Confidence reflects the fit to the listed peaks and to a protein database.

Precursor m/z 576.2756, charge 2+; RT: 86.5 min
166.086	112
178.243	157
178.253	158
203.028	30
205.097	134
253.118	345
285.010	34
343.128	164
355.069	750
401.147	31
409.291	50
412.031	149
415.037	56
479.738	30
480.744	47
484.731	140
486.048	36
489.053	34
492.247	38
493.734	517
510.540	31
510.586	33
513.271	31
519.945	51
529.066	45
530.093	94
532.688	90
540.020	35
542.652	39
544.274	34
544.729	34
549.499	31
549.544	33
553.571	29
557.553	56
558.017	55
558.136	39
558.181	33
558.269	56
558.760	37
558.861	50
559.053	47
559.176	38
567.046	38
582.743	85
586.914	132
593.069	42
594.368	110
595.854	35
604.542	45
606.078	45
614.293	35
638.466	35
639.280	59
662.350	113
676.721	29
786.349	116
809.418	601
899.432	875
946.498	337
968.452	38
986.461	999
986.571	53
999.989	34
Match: KM(ox)FTDFLSF (prob. 0.99)
Mods: oxidation on M2
Theoretical neutral mass: 1150.5369 Da
Error: -0.2 ppm
Intensity explained: 41%
Backbone bonds with an ion: 4 of 8
From protein: Phospholipid-transporting ATPase IG (ATP11C, Q8NB49)
Residues: 342-350
Organism: Homo sapiens
Neutral mass: 1150.537 Da
Order not fixed by the main ion series: K1-D5
Matched peaks: b8 (986.461), b7 (899.432), b8^2+ (493.734), y2 (253.118), b8-18^2+ (484.731), b6 (786.349), y1 (166.086), b5 (639.280), b8-18 (968.452), parent-64^2+ (544.274), y4 (513.271)

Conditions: Sample from Homo sapiens. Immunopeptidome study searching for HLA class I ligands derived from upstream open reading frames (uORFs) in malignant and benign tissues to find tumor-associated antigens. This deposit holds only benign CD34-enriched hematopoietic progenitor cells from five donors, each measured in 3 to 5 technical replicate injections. Sample conditions: material: CD34-enriched hematopoietic progenitor cells from mobilized blood; clinical group: benign (no hematological malignancy); extract: HLA class I peptides (W6/32 immunoaffinity); method: nano-LC-MS/MS, Orbitrap Fusion Lumos, CID, positive. No protease was used to prepare these peptides. MS/MS fragmentation: CID.